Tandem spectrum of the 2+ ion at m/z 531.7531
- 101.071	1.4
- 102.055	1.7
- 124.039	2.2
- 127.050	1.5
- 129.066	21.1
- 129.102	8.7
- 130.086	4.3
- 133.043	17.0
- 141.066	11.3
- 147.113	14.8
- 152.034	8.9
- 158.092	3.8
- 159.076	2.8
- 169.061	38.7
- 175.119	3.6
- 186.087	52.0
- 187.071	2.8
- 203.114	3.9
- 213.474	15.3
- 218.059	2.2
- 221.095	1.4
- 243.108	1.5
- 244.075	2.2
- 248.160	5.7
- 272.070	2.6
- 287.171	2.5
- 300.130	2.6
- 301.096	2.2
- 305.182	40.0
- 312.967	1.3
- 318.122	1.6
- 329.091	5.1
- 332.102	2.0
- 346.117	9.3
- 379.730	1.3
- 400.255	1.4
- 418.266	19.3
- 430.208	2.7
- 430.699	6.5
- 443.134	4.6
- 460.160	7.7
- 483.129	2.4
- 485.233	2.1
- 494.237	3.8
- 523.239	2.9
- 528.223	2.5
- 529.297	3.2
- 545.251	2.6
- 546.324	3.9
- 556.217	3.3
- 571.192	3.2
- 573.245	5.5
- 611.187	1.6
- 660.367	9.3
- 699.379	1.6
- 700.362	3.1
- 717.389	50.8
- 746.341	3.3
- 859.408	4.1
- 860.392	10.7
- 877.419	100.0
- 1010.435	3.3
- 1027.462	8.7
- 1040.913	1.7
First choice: GQC(cam)GNQIGTK
Est. probability: 99%
PTMs: carbamidomethylation on C3
Molecular formula: C41H71N15O16S
Monoisotopic mass: 1061.4924 Da
Explained intensity: 80%
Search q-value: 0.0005
Specificity: one end was not made by the enzyme
Ions assigned: {"147.113": "y(1) +K", "248.160": "y(2) +T", "305.182": "y(3) +G", "418.266": "y(4) +I", "546.324": "y(5) +Q", "660.367": "y(6) +N", "717.389": "y(7) +G", "877.419": "y(8) +C(cam)", "186.087": "b(2) +GQ", "346.117": "b(3) +C(cam)", "129.102": "y(1)-H2O", "130.086": "y(1)-NH3", "287.171": "y(3)-H2O", "400.255": "y(4)-H2O", "529.297": "y(5)-NH3", "699.379": "y(7)-H2O", "700.362": "y(7)-NH3", "859.408": "y(8)-H2O", "860.392": "y(8)-NH3", "430.208": "y(8)-H2O++", "430.699": "y(8)-NH3++", "494.237": "y(9)-H2O++", "169.061": "b(2)-NH3", "329.091": "b(3)-NH3", "158.092": "a(2)", "318.122": "a(3)", "523.239": "precursor-NH3++", "141.066": "int GT-H2O", "159.076": "int GT", "218.059": "int C(cam)G", "243.108": "int NQ", "300.130": "int GNQ", "332.102": "int C(cam)GN", "460.160": "int QC(cam)GN", "101.071": "Imm-Q", "133.043": "Imm-C(cam)"}

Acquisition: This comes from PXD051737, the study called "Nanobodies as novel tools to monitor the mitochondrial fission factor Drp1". Organism of origin: Homo sapiens. Sample conditions: strain: U2OS; material: cell lysate pull-down (bound fraction); extract: nanotrap immunoprecipitation. Enzyme used for proteolysis: trypsin. The mass spectrometer was Q Exactive HF. Processing: isotope clusters collapsed and converted to charge 1; other peaks left as measured.